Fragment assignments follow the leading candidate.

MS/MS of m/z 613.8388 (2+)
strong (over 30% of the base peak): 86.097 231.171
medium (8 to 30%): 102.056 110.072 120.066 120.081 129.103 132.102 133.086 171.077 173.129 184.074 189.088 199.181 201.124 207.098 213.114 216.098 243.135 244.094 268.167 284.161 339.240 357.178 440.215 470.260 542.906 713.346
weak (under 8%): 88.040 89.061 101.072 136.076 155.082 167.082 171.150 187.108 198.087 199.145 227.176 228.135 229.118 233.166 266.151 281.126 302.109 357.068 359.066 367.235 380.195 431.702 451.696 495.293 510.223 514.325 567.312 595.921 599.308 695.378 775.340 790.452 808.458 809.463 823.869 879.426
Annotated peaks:
immonium L/I	86.097
immonium E	102.056
y1	132.102
a2	216.098
y2	231.171
b2	244.094
int(PSV-H2O)	266.151
int(PSV)	284.161
b3	357.178
b4	470.260
y5	514.325
b5	599.308
b6	713.346
b8-H2O	879.426
Peptide: NELLENPSVVL [0.99]
Chemical formula: C54H91N13O19
Calculated monoisotopic mass: 1225.6554 Da
Precursor mass error: +6.2 ppm
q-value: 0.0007
From protein: Rho guanine nucleotide exchange factor 26 (ARHGEF26, Q96DR7)
Protein positions: 225-235
Organism: Homo sapiens
Measured neutral mass: 1225.663 Da

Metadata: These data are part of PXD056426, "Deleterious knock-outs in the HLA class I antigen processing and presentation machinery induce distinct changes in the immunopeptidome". Sample: Homo sapiens. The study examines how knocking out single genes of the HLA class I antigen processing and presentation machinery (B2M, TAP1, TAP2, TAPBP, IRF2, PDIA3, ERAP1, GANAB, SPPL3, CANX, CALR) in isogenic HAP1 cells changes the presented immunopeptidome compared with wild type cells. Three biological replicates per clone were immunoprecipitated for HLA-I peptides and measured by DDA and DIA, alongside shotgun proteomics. Conditions of this sample: strain: HAP1; material: cultured cells; extract: HLA class I immunopeptides (W6/32 immunoprecipitation). No protease step here; the peptides were measured undigested. The measurements used Q Exactive HF as the mass spectrometer and HCD for fragmentation.